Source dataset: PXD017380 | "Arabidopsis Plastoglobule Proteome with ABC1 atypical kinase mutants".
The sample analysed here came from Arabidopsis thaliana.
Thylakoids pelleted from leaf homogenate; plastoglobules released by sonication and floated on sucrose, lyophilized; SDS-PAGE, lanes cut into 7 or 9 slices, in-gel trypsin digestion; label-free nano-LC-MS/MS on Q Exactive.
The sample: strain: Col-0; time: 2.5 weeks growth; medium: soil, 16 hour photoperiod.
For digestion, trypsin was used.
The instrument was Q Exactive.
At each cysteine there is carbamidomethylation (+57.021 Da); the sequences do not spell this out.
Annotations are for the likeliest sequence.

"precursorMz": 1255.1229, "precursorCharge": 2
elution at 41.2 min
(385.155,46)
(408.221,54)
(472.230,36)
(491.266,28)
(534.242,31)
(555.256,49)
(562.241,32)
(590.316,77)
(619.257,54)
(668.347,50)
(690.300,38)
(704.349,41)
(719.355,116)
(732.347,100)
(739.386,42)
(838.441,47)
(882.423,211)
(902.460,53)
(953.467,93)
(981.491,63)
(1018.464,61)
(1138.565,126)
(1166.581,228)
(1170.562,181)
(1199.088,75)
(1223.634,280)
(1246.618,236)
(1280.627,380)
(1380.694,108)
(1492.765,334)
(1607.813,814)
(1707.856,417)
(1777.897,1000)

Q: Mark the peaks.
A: 590.316 y5, 719.355 y6 +E, 882.423 y7 +Y, 981.491 y8 +V, 1166.581 y10 +GQ, 1280.627 y11 +N, 1492.765 y13 +LV, 1607.813 y14 +D, 1777.897 y16 +AV, 472.230 b5, 619.257 b6 +M(ox), 732.347 b7 +I, 902.460 b9 +AV, 668.347 b7-CH4SO, 739.386 b8-CH4SO, 704.349 a7, 1246.618 precursor-NH3²⁺, 562.241 int. PGM(ox)M(ox)I

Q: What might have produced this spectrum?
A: LGPGM(ox)M(ox)IAVDLVNGQVYENTEVK
Match probability: 98%

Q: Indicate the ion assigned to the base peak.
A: m/z 1777.897 is identified as y16, representing the last 16 residues (AVDLVNGQVYENTEVK), charge 1+.

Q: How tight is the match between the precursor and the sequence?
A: The calculated value is m/z 1255.1193, and the resulting error is +2.9 ppm.